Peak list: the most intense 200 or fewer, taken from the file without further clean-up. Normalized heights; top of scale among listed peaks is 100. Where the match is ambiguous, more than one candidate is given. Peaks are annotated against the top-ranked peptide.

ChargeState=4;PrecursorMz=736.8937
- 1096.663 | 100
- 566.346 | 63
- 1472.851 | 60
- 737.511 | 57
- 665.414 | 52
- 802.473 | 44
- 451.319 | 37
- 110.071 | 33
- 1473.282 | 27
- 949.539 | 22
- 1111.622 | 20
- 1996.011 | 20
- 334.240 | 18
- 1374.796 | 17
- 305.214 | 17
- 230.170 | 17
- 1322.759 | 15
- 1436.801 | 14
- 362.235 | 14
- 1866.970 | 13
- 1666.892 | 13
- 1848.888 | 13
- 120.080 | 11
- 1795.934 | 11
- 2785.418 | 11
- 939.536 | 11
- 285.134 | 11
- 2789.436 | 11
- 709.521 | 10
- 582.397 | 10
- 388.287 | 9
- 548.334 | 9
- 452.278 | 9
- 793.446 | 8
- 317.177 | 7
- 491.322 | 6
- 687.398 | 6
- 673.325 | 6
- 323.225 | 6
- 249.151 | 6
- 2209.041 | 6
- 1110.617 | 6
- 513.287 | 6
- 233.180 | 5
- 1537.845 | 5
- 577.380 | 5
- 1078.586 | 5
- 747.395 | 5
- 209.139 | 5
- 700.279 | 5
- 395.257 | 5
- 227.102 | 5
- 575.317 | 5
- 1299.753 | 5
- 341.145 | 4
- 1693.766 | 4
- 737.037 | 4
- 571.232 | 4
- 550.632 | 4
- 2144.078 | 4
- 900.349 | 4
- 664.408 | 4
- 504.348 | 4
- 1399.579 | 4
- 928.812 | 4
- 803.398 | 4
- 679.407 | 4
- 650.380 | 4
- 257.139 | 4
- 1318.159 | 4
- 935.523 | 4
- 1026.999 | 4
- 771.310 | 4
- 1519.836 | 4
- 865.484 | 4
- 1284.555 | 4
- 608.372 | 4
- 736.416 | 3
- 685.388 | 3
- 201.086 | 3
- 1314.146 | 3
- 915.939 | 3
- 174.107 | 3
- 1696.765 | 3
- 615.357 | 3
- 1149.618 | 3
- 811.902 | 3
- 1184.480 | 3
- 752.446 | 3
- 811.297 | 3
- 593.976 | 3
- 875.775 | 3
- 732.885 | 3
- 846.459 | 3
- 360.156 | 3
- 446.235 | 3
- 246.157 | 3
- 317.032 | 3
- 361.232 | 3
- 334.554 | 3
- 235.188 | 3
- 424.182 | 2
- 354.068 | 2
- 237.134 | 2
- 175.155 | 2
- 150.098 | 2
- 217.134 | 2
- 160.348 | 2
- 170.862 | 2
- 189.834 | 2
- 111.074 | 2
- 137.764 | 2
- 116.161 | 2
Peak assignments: 110.071 immonium H, 111.074 immonium H isotope, 120.080 immonium F, 201.086 internal EA, 209.139 internal HV-CO, 227.102 internal PE, 237.134 internal HV, 257.139 internal FH-CO, 285.134 internal FH, 305.214 intact tag, 341.145 internal PEN, 360.156 internal PFD, 451.319 y1, 491.322 b3++, 548.334 y2-H2O, 566.346 y2, 571.232 internal PENTE, 575.317 y7++, 665.414 y3, 700.279 internal PENTEE, 709.521 a1, 802.473 y4, 811.902 y11++, 915.939 y13-H2O++, 949.539 y5, 1078.586 y6, 1096.663 b4, 1149.618 y7, 1322.759 b6, 1436.801 b7, 1519.836 b8-H2O, 1537.845 b8, 1666.892 b9, 1795.934 b10, 1848.888 y13, 1866.970 b11, 1996.011 b12
Matches:
1. [+304.2071]-K[+304.2071]PFDPENTEEAEFHVDK[+304.2071]	confident, 99%
Modified residues: a TMTpro tag on the N-terminus, a TMTpro tag on K1 and a TMTpro tag on K17
Chemical formula: C114[13C]21H205N25[15N]6O41
Intensity explained: 52%
Cleavages seen: 13 of 16
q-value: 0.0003
Organism: Mus musculus
Measured neutral mass: 2943.546 Da
Stretches of unproven order: K1-F3, P5-E6

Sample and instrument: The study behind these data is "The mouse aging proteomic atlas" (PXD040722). The specimen is from Mus musculus. Experimental condition: strain: C57BL/6J; genotype: wild type; mixed in run: ages 6, 15, 24 and 30 months. The enzyme used for digestion was trypsin. Acquisition instrument: Orbitrap Fusion Lumos.